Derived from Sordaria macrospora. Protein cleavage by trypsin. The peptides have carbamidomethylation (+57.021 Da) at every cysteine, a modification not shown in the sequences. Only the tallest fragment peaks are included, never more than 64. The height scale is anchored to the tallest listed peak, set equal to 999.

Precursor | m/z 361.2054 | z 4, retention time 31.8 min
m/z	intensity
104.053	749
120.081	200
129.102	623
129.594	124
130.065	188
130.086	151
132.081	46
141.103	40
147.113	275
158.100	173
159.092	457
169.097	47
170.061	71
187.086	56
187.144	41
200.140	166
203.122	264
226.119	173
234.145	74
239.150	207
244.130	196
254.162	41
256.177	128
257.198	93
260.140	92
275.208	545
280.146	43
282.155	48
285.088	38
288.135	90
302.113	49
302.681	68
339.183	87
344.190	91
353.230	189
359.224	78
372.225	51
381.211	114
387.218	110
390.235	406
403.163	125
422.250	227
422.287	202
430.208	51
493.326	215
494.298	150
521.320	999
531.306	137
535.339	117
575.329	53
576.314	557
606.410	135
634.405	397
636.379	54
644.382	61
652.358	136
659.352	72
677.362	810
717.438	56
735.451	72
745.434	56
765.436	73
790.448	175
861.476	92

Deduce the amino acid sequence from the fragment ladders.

The precursor ion (m/z 361.2054, charge 4+) has a neutral mass of 1440.792 Da.

y ladder as read from the C-terminus, with water plus a proton (19.018) as the base:
y1 147.113: +128.095 = K
y2 275.208: +128.095 = K
y3 390.235: +115.027 = D
y4 576.314: +186.079 = W
y5 677.362: +101.048 = T
y6 790.448: +113.086 = L/I
y7 861.476: +71.028 = A
MH+ - last y ion: 580.32 = residues left unassigned

b ions in order from the N-terminus, measured from a proton (1.007):
b 387.218: +386.211 = residues left unassigned
b 652.358: +265.140 = tentatively H + K, order unknown
b 765.436: +113.078 = L/I

Given the precursor mass, the b ion at 387.218 and the y ion at 861.476 break bonds that are 194.11 apart: possibly P + P

Combined: [gap 386.211][gap 194.11]ALTWDKK. These steps give only the mass of each gap. Each L may be isoleucine.

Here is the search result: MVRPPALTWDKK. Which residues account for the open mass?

Gap 386.211 -> MVR (386.210)
Gap 194.11 -> PP (194.106)
The peptide's calculated mass is 1440.791 Da.

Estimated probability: 0.99
Peaks accounted for:
y5: 677.362
Imm-M: 104.053
y1-H2O: 129.102
y4: 576.314
y2: 275.208
Imm-W: 159.092
y3: 390.235
y1: 147.113
a2: 203.122
int RPPA: 422.250
int DK: 244.130
int VRP: 353.230
y6: 790.448
y1-NH3: 130.086
b6: 652.358
int VR: 256.177
int TWD: 403.163
y2-NH3^2: 129.594
b3: 387.218
y2-H2O: 257.198
int TW-CO: 260.140
y7: 861.476
int TW: 288.135
y5^2: 339.183
a3: 359.224
b7: 765.436
y5-H2O: 659.352
y3-H2O: 372.225
int WDK: 430.208
int WD: 302.113
int PA: 169.097
y4-NH3^2: 280.146
int RP: 254.162
int PA-CO: 141.103